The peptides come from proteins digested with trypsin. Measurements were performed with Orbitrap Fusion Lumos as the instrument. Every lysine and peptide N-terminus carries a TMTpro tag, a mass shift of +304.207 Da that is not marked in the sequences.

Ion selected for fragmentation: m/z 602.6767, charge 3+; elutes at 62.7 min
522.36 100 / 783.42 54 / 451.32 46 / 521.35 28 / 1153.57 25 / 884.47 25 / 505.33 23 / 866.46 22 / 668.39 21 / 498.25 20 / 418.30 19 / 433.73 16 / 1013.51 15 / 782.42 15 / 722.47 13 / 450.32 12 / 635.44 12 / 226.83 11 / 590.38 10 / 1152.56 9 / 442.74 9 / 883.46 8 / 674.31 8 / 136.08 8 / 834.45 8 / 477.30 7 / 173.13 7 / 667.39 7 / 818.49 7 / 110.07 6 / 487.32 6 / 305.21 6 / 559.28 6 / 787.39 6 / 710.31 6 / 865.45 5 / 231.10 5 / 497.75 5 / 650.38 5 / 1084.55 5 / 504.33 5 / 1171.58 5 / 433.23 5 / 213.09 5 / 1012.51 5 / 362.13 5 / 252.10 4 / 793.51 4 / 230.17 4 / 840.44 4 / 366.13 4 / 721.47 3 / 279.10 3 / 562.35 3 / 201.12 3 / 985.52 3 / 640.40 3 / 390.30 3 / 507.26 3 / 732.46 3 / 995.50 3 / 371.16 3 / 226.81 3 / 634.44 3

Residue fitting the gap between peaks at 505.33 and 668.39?
gap=163.06; residue=tyrosine (Y); residue mass=163.06

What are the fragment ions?
522.36 y2, 783.42 b4, 451.32 y1, 1153.57 b8-H2O, 884.47 b5, 505.33 b2, 866.46 b5-H2O, 668.39 b3, 418.30 b1, 1013.51 b6, 722.47 y4, 635.44 y3, 136.08 immonium Y, 173.13 internal SI-CO, 487.32 b2-H2O, 305.21 cleaved tag, 231.10 internal TE, 650.38 b3-H2O, 1084.55 b7, 1171.58 b8, 213.09 internal TE-H2O, 793.51 y5, 366.13 internal SYD, 279.10 internal YD, 201.12 internal SI, 985.52 a6, 640.40 a3, 390.30 a1, 995.50 b6-H2O

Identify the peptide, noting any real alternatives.
LSYDTEASIAK
Conf.: 0.99

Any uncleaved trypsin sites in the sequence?
None.

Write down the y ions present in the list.
y1, y2, y3, y4 and y5.

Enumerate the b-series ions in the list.
b1, b2, b3, b4, b5, b6, b7 and b8.